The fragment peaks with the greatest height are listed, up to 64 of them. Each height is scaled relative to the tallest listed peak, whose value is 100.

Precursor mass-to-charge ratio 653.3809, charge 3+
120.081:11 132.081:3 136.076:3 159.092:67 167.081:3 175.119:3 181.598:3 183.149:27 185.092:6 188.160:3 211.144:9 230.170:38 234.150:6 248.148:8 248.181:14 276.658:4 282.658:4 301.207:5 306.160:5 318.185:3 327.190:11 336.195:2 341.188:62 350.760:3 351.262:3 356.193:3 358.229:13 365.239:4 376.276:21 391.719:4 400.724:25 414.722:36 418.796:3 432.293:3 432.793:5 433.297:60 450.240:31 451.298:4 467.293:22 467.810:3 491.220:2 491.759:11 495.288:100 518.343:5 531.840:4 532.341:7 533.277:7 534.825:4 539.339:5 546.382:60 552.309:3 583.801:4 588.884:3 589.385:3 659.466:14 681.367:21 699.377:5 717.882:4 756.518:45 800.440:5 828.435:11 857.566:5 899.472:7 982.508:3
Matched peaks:
m/z 376.276: y(1) +K(tmt)
m/z 433.297: y(2) +G
m/z 546.382: y(3) +I
m/z 659.466: y(4) +I
m/z 756.518: y(5) +P
m/z 857.566: y(6) +T
m/z 301.207: b(1) +(tmt)-A
m/z 358.229: b(2) +G
m/z 495.288: b(3) +H
m/z 248.148: b(3)^2+
m/z 681.367: b(4) +W
m/z 341.188: b(4)^2+
m/z 828.435: b(5) +F
m/z 414.722: b(5)^2+
m/z 899.472: b(6) +A
m/z 450.240: b(6)^2+
m/z 982.508: b(7)-H2O
m/z 491.759: b(7)-H2O^2+
m/z 467.293: a(3)
m/z 800.440: a(5)
m/z 183.149: PI-CO internal
m/z 211.144: PI internal
m/z 120.081: immonium F
m/z 159.092: immonium W
m/z 230.170: whole tag
First choice: (tmt)-AGHWFATTTPIIGK(tmt), probability 99%
Modifications: a TMT 6/10/11-plex tag on the N-terminus and a TMT 6/10/11-plex tag on K14 | Chemical formula: C87[13C]8H146N20[15N]2O22 | Monoisotopic mass: 1957.1191 Da | Mass error: +0.9 ppm | Bonds covered: 12 of 13 | From protein: Teneurin-2 (Tenm2, Q9R1K2) | Protein positions: 2557-2570

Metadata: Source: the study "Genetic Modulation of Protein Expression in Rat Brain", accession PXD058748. The specimen is from Rattus norvegicus. Conditions of this sample: material: whole brain. Digestion of the proteins employed trypsin. Peptides were fragmented with HCD and the spectra were recorded on Orbitrap Fusion.